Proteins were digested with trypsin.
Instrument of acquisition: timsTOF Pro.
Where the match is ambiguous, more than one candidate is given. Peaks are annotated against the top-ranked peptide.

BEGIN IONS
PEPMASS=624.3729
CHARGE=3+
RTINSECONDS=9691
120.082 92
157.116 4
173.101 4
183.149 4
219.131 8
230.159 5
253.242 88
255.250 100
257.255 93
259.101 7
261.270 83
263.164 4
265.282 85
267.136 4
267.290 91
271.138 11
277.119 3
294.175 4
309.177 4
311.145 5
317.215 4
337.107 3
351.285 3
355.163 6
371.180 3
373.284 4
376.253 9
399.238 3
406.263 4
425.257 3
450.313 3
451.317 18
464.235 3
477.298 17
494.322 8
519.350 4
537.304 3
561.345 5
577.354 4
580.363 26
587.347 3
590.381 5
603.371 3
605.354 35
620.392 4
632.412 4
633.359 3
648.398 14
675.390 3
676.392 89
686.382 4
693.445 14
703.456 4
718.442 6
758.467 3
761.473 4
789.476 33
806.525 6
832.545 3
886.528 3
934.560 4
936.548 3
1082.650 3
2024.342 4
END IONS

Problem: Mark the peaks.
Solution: [(120.08, "imm. F"), (376.25, "b1"), (451.32, "y1"), (477.30, "b2"), (577.35, "a3"), (580.36, "y2"), (587.35, "b3-H2O"), (605.35, "b3"), (648.40, "a4"), (676.39, "b4"), (693.45, "y3"), (789.48, "b5"), (806.53, "y4"), (936.55, "b6"), (1082.65, "y6")]

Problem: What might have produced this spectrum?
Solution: (+304.21)-ATQAIFEILEK(+304.21) - 99%

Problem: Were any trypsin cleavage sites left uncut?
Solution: None were missed.